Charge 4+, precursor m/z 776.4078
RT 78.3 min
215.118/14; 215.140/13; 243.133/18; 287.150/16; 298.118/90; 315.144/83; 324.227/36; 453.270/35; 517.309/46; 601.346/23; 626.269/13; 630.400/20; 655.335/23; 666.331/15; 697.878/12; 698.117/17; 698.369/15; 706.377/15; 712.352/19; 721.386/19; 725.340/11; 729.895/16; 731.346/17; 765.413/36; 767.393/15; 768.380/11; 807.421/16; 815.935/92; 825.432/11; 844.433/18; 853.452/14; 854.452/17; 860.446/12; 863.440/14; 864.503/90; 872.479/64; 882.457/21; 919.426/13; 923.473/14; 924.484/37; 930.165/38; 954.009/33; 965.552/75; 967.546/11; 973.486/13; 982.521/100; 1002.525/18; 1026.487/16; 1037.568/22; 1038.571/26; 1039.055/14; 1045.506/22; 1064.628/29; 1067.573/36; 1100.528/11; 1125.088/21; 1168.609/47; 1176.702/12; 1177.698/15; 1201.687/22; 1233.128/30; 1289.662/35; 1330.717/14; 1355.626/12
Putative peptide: WQPLLESDGLGYITAQEHVTPHIGITAR (near certain, 99%)
Modified residues: none; Explained intensity: 71%; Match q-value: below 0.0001; Source protein: N/a (Esi_0071_0117, D7G662); Organism: Ectocarpus siliculosus; Residues the ladder does not order: W1-Q2, P3-L4, P21-H22, G24-R28
Ions assigned: 982.521 y18^2+ | 815.935 y15^2+ | 298.118 b2-NH3 | 864.503 y8 | 315.144 b2 | 965.552 y9 | 872.479 y16^2+ | 1168.609 y22^2+ | 517.309 y5 | 930.165 y26^3+ | 765.413 y14^2+ | 1067.573 y20^2+ | 324.227 PLL internal | 453.270 PLLE internal | 1289.662 y24^2+ | 954.009 y17^2+ | 1233.128 y23^2+ | 1064.628 y10 | 601.346 y11^2+ | 1201.687 y11 | 1125.088 y21^2+ | 630.400 y6 | 721.386 y13-NH3^2+ | 243.133 LE internal | 854.452 b7 | 287.150 a2 | 729.895 y13^2+ | 1026.487 b9 | 807.421 y15-NH3^2+ | 1039.055 y19^2+ | 1330.717 y12 | 215.140 IT internal

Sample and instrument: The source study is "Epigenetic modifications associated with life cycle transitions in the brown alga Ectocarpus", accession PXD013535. The sample was taken from Ectocarpus siliculosus. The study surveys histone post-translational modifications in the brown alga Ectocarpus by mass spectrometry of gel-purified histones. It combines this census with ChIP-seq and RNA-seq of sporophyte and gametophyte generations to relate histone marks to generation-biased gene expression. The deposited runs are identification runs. The digestion used trypsin. MS instrument: Q Exactive HF-X | fragmentation: HCD.